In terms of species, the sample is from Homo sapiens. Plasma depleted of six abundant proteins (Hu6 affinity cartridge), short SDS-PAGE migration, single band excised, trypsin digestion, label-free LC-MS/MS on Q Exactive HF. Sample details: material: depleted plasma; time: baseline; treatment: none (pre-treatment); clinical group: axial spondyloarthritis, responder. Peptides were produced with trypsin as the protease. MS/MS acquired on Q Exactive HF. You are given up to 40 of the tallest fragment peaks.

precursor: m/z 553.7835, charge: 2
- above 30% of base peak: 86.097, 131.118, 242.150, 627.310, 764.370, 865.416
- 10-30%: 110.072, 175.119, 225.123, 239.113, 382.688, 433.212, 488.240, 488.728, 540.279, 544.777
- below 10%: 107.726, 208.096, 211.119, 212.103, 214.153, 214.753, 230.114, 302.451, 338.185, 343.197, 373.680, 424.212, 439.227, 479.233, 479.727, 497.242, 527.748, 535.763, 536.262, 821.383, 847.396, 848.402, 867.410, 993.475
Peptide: IQTHSTTYR
Confidence in the match: very high, 99%
Formula: C47H75N15O16
Mass error: +0.7 ppm
Intensity explained: 85%
Bonds covered: 8 of 8
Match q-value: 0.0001
Neutral mass: 1105.552 Da
Assignments:
y_7 865.416
immonium L/I 86.097
y_5 627.310
b_2 242.150
y_6 764.370
y_8-NH3^2+ 488.728
y_4 540.279
b_2-NH3 225.123
internal TH 239.113
immonium H 110.072
y_7^2+ 433.212
y_1 175.119
y_8-H2O^2+ 488.240
y_6^2+ 382.688
parent-H2O^2+ 544.777
internal QT-H2O 212.103
y_3 439.227
b_3 343.197
y_6-H2O^2+ 373.680
y_8 993.475
a_2 214.153
internal TH-CO 211.119
y_8^2+ 497.242
internal QT 230.114
y_2 338.185